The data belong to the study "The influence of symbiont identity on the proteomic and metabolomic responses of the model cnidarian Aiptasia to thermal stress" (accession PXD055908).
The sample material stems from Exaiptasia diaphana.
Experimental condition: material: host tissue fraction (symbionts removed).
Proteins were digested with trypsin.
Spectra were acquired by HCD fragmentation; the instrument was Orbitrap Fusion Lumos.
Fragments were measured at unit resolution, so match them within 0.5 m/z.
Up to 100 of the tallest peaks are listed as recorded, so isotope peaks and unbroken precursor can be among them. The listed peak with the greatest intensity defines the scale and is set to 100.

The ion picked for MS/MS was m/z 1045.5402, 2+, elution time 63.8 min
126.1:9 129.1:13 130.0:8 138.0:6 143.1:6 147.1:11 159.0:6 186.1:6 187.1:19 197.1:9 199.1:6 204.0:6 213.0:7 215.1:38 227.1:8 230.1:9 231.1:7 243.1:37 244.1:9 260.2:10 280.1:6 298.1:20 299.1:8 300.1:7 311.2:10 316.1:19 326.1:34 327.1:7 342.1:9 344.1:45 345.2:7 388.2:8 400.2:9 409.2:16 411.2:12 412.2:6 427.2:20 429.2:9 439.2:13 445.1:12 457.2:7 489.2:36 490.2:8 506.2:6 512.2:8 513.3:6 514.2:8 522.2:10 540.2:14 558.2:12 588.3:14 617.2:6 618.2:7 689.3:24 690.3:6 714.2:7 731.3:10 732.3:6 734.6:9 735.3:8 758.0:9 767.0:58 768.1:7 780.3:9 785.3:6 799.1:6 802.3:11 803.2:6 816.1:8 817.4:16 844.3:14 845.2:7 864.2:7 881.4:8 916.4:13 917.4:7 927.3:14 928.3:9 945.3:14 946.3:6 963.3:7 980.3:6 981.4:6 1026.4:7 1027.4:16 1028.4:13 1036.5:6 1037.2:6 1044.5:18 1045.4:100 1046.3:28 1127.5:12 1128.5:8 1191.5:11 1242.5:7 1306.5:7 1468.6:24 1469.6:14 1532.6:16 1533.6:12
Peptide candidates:
#1 LETLTPEDM(ox)QNLTVTQIK | 99%
Mods: oxidation on M9; Calculated mass: 2089.0613 Da; Share of listed intensity explained: 41%; Cleavages seen: 14 of 17; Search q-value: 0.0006; Protein's organism: Exaiptasia diaphana; Residues whose order the peaks leave open: L1-E2, P6-E7, M9-Q10
Annotation:
767.0 → y(13)^2
344.1 → b(3)
215.1 → a(2)
243.1 → b(2)
489.2 → y(4)
326.1 → b(3)-18
689.3 → y(6)
316.1 → a(3)
1532.6 → y(13)
817.4 → y(14)^2
588.3 → y(5)
540.2 → b(5)-18
129.1 → y(1)-18
439.2 → b(4)-18
916.4 → y(8)
1533.6 → y(13) M+1
558.2 → b(5)
1191.5 → y(10)
147.1 → y(1)
802.3 → y(7)
260.2 → y(2)
429.2 → a(4)
490.2 → y(4) M+1
881.4 → b(8)-18
388.2 → y(3)
917.4 → y(8) M+1
457.2 → b(4)
1306.5 → y(11)
1036.5 → precursor-18^2
690.3 → y(6) M+1
803.2 → y(7) M+1